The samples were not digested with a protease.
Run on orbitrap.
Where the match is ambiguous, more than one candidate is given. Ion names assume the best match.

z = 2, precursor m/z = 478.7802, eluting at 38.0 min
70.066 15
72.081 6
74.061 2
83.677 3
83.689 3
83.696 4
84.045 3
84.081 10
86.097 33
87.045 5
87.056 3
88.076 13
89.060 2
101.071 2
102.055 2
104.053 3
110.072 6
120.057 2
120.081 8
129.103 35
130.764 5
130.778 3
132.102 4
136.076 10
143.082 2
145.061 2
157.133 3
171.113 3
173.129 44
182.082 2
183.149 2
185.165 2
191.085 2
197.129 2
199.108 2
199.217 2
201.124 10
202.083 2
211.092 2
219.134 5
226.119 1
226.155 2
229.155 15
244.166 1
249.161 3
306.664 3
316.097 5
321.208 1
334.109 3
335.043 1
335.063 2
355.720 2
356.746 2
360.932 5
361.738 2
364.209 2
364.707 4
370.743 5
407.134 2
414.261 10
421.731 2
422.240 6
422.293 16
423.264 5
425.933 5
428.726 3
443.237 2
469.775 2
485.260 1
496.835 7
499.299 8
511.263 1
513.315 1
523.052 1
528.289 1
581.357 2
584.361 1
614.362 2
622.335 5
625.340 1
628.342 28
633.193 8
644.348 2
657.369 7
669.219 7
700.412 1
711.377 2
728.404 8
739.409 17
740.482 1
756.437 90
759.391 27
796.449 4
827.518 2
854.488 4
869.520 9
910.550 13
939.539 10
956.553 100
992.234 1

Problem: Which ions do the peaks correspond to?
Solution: 70.07 (immonium P), 84.05 (immonium E-H2O), 84.08 (immonium K-NH3), 86.10 (immonium L/I), 87.06 (immonium N), 102.06 (immonium E), 132.10 (y1), 173.13 (a2), 201.12 (b2), 229.16 (y2), 364.71 (b6++), 469.78 (prec-H2O++), 499.30 (y4), 528.29 (KERN internal), 614.36 (b5), 628.34 (y5), 700.41 (a6), 711.38 (b6-NH3), 728.40 (b6), 739.41 (y6-NH3), 756.44 (y6), 869.52 (y7), 956.55 (prec)

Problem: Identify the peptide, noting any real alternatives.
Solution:
1. SLKERNPL: 99%

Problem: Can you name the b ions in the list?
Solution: b2, b5 and b6.

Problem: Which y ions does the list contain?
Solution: y1, y2, y4, y5, y6 and y7.

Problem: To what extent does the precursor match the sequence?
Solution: m/z (calc) = 478.7798; error = +0.8 ppm.

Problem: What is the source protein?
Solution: Cadherin-3 (CDH3, P22223), residues 86 to 93.